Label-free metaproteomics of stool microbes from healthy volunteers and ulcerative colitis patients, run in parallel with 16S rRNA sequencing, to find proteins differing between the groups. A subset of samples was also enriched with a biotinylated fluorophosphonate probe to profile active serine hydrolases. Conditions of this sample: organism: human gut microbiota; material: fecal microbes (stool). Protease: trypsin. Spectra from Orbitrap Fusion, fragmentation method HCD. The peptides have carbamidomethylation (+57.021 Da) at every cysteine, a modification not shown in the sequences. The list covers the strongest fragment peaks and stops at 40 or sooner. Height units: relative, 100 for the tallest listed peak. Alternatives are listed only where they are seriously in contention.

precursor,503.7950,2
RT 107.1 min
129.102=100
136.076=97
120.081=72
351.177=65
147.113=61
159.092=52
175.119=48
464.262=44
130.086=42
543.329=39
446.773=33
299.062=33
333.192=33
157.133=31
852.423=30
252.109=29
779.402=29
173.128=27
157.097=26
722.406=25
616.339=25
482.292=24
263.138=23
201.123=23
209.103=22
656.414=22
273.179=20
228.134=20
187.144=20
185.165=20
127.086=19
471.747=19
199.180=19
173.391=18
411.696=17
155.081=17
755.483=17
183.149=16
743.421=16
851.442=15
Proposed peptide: (carb)-AHVIPIWK (probable)
Modified residues: carbamylation on the N-terminus
Elemental formula: C49H75N13O10
Monoisotopic mass: 1005.5760 Da
Error: -0.5 ppm
Intensity explained: 41%
Bonds covered: 6 of 7
Order not fixed by the main ion series: P5-I6
Interpreted peaks:
* 147.113 = y1
* 333.192 = y2
* 543.329 = y4
* 656.414 = y5
* 755.483 = y6
* 446.773 = y7²⁺
* 252.109 = b2
* 351.177 = b3
* 464.262 = b4
* 129.102 = y1-H2O
* 130.086 = y1-NH3
* 159.092 = immonium W